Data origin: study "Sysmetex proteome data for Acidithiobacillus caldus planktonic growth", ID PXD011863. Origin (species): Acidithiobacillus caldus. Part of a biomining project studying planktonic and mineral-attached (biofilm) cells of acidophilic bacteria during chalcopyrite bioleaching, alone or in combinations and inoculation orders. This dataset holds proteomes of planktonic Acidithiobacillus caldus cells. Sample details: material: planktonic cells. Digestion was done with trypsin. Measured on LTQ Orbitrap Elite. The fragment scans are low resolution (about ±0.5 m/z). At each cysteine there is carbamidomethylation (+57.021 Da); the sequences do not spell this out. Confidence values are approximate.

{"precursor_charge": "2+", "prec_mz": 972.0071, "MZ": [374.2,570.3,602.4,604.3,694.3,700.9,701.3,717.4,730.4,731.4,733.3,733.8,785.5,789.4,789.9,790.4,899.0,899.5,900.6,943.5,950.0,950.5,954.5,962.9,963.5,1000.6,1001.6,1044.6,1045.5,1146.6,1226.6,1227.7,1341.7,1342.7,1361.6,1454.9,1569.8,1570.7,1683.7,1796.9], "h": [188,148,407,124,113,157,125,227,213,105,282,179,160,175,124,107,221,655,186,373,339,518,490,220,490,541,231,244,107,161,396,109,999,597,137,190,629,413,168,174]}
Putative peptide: TNSLLVRDTPEDIDNIK
Assignment confidence: 99%
Molecular formula: C82H139N23O31; Calculated monoisotopic mass: 1942.0007 Da; Intensity explained: 65%; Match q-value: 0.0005; Protein: Fimbrial protein (BAE30_09295, A0A1E7YUJ3); Location: 285-301; Protein's organism: Acidithiobacillus caldus; Precursor neutral mass: 1942.000 Da
Matched peaks:
- y3+, 374.2
- y5+, 602.4
- y6+, 717.4
- b14++, 785.5
- b16++, 899.0
- b8+, 899.5
- b8+ 13C, 900.6
- y8+, 943.5
- parent-H2O++, 962.9
- b9+, 1000.6
- b9+ 13C, 1001.6
- y9+, 1044.6
- y9+ 13C, 1045.5
- b11+, 1226.6
- b11+ 13C, 1227.7
- b12+, 1341.7
- b12+ 13C, 1342.7
- b13+, 1454.9
- b14+, 1569.8
- b14+ 13C, 1570.7
- b15+, 1683.7
- b16+, 1796.9